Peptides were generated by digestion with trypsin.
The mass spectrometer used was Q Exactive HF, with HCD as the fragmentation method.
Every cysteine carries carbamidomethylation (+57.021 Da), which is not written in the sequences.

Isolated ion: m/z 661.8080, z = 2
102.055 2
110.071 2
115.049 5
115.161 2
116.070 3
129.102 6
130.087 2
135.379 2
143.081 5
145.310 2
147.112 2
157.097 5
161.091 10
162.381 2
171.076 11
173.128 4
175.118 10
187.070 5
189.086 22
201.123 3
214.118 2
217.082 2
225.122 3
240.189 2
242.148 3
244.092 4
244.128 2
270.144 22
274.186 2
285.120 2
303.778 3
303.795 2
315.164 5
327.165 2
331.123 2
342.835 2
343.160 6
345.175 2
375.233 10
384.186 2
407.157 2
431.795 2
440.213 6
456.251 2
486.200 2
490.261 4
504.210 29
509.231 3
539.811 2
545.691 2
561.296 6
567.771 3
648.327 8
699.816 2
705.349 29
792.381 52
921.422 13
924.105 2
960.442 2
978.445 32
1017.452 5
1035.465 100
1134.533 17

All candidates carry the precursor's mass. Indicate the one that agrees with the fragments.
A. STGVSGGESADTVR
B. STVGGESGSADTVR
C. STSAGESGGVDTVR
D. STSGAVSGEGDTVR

Option: B; peptide: STVGGESGSADTVR. Ion matches (b and y): 11 for A, 15 for B, 7 for C and 7 for D.

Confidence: almost certain, 99%
Annotation: imm. E = 102.055; GG internal = 115.049; VG-CO internal = 129.102; VG internal = 157.097; a2 = 161.091; b2-H2O = 171.076; TV-CO internal = 173.128; y1 = 175.118; GE internal = 187.070; b2 = 189.086; TV internal = 201.123; VGG internal = 214.118; ES internal = 217.082; GGE internal = 244.092; b3-H2O = 270.144; y2 = 274.186; TVGG internal = 315.164; b4-H2O = 327.165; GGES internal = 331.123; VGGE internal = 343.160; b4 = 345.175; y3 = 375.233; b5-H2O = 384.186; y4 = 490.261; y11-H2O++ = 509.231; y5 = 561.296; y12++ = 567.771; y6 = 648.327; y7 = 705.349; y8 = 792.381; y9 = 921.422; y10-H2O = 960.442; y10 = 978.445; y11-H2O = 1017.452; y11 = 1035.465; y12 = 1134.533